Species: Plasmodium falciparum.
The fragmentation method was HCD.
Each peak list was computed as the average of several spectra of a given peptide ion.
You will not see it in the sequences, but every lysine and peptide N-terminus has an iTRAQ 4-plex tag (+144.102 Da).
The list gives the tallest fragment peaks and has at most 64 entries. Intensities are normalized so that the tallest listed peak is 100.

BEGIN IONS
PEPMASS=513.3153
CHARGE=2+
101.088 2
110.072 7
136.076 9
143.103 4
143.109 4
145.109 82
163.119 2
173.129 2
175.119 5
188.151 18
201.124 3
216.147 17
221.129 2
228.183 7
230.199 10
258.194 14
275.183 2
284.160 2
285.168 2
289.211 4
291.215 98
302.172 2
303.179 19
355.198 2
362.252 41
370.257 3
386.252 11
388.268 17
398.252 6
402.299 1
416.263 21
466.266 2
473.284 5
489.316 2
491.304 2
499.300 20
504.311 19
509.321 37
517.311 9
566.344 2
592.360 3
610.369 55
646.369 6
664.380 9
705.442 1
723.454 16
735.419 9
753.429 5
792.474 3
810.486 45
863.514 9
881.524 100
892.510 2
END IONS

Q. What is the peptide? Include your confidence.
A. ASLTFAK - 0.99

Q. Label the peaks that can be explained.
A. 145.109 = whole tag | 173.129 = internal SL-CO | 188.151 = a1 | 201.124 = internal SL | 216.147 = b1 | 275.183 = a2 | 284.160 = internal SLT-H2O | 285.168 = b2-H2O | 291.215 = y1 | 302.172 = internal SLT | 303.179 = b2 | 362.252 = y2 | 388.268 = a3 | 398.252 = b3-H2O | 416.263 = b3 | 489.316 = a4 | 491.304 = y3-H2O | 499.300 = b4-H2O | 504.311 = precursor-H2O²⁺ | 509.321 = y3 | 517.311 = b4 | 592.360 = y4-H2O | 610.369 = y4 | 646.369 = b5-H2O | 664.380 = b5 | 705.442 = y5-H2O | 723.454 = y5 | 735.419 = b6 | 792.474 = y6-H2O | 810.486 = y6

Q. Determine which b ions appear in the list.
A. b1, b2, b3, b4, b5 and b6.

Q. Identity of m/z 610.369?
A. The ion y4 accounts for m/z 610.369: the last 4 residues (TFAK), charge 1+.